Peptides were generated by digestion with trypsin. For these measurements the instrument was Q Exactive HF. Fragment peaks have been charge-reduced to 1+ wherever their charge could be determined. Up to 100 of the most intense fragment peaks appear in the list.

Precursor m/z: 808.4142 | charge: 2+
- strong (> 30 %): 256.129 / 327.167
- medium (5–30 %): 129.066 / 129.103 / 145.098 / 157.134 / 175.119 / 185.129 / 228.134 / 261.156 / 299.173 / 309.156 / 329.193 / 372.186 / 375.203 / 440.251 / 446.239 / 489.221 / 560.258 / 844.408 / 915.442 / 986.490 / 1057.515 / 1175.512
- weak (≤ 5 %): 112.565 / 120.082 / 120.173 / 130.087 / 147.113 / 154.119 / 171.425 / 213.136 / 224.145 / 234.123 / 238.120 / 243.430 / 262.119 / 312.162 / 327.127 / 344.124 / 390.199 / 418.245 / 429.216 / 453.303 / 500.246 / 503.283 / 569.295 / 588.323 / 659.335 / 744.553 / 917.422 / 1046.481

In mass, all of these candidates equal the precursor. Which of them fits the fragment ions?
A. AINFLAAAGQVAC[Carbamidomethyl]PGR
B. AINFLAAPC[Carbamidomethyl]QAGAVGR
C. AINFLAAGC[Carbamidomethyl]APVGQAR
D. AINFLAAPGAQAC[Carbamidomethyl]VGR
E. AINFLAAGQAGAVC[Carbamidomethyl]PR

AINFLAAAGQVAC[Carbamidomethyl]PGR, labeled A.

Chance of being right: 90%
Assignments: 120.082: Imm-F, 157.134: a2, 175.119: y1, 185.129: b2, 299.173: b3, 312.162: y3-NH3, 329.193: y3, 375.203: int(INF), 418.245: a4, 429.216: b4-NH3, 446.239: b4, 489.221: y4, 560.258: y5, 659.335: y6, 844.408: y8, 915.442: y9, 986.490: y10, 1057.515: y11